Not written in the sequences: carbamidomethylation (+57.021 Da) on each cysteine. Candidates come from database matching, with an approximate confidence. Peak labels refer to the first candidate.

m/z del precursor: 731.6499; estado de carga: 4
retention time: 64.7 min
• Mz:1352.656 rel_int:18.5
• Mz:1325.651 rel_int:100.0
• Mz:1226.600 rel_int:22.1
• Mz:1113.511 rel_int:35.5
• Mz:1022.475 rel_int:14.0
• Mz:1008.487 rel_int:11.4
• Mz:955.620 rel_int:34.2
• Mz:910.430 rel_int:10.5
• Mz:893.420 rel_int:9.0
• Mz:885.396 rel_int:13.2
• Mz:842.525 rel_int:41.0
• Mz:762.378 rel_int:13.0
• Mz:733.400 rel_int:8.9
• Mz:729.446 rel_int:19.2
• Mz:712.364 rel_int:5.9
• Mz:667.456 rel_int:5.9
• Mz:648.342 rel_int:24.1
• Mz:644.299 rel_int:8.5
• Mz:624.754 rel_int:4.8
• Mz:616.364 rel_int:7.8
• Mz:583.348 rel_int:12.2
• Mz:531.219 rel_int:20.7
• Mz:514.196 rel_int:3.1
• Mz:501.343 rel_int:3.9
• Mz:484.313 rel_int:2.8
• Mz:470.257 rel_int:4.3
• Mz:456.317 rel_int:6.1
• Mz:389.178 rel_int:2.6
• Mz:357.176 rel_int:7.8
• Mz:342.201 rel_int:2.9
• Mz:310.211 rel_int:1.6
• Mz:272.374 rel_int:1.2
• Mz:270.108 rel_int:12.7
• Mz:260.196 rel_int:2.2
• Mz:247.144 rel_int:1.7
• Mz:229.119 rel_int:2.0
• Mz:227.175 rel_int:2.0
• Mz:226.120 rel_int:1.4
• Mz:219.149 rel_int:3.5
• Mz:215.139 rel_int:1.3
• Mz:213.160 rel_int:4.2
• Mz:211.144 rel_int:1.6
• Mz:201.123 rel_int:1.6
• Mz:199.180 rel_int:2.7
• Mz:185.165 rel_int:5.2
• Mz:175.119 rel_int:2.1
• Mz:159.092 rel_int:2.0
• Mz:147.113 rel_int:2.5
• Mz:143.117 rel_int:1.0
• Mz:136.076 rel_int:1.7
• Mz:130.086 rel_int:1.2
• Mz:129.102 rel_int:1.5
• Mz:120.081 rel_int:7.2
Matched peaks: y1 147.113, y2 260.196, y4 501.343, y5 616.364, y6 729.446, y7 842.525, y8 955.620, b2 213.160, b3 342.201, b9 1008.487, b11 1226.600, b12 1325.651, y1-H2O 129.102, y1-NH3 130.086, y4-NH3 484.313, a2 185.165, int LL-CO 199.180, int VE-CO 201.123, int VF-CO 219.149, int LL 227.175, int VE 229.119, int VF 247.144, int PGD 270.108, int LDQ 357.176, int LLDQ 470.257, int PGDFN 531.219, int PGDFNL 644.299, immonium F 120.081
Proposed sequence: LVEVGCNHVFAVPGDFNLLLLDQLIK
Estimated confidence: 0.90
Modified residues: only the fixed ones
Formula: C135H215N33O37S
Theoretical neutral mass: 2922.5677 Da
Precursor error: +0.9 ppm
Share of listed intensity explained: 63%
Bond coverage: 12 of 25
From protein: pyruvate decarboxylase (PPAR00522_LOCUS19080, A0A7S0VED7)
Order not shown by the fragments: L1-V2, V4-V9, F10-A11, P13-L18, Q23-L24

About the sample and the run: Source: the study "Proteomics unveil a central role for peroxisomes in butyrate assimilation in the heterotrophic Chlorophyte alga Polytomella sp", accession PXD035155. Sample species: Polytomella sp. SAG 198.80. The sample: strain: SAG 198.80; material: cells; medium: HBP medium with butyrate (1 gC/L); time: exponential growth phase. The proteins were cleaved with trypsin. The instrument in this experiment was Q Exactive HF.